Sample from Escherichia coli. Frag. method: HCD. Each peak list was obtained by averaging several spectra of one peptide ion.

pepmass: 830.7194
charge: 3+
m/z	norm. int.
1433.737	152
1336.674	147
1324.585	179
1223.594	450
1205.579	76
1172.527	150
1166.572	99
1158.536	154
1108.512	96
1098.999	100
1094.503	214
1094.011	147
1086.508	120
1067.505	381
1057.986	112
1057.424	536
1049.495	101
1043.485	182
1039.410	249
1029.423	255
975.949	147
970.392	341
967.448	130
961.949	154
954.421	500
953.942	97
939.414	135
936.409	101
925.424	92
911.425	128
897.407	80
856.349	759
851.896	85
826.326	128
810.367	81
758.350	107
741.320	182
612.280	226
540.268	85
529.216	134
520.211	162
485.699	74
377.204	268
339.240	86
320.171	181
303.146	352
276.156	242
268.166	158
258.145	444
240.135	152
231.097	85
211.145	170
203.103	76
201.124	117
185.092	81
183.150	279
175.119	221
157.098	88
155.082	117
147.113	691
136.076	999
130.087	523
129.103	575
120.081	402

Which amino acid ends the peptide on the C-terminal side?
Lysine, symbol K.

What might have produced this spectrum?
YRYEEDNSPLGVIGSFTYTEK + a sodium ion in place of a proton (+21.982 Da) (site open)
Certainty: 99%

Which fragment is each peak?
- F immonium, 120.081
- y1-H2O, 129.103
- y1-NH3, 130.087
- Y immonium, 136.076
- y1, 147.113
- int(GV), 157.098
- int(PL-CO), 183.150
- int(SP), 185.092
- int(PL), 211.145
- int(IGS-H2O), 240.135
- int(IGS), 258.145
- int(PLG), 268.166
- b2-NH3, 303.146
- b2, 320.171
- b7 2+, 485.699
- b8-H2O 2+, 520.211
- b8 2+, 529.216
- b4, 612.280
- b5, 741.320
- y6, 810.367
- b6, 856.349
- y8-H2O, 936.409
- y8, 954.421
- b7, 970.392
- a8, 1029.423
- b8-H2O, 1039.410
- y9-H2O, 1049.495
- b8, 1057.424
- y9, 1067.505
- y10, 1166.572
- b20 2+, 1172.527
- y11-H2O, 1205.579
- y11, 1223.594
- b11, 1324.585
- y12, 1336.674
- y13, 1433.737

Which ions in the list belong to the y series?
y1, y6, y8, y9, y10, y11, y12 and y13.

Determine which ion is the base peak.
m/z 136.076 is Y immonium: the immonium ion of tyrosine.

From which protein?
Outer membrane protein X (ompX, P0A917), residues 51 to 71.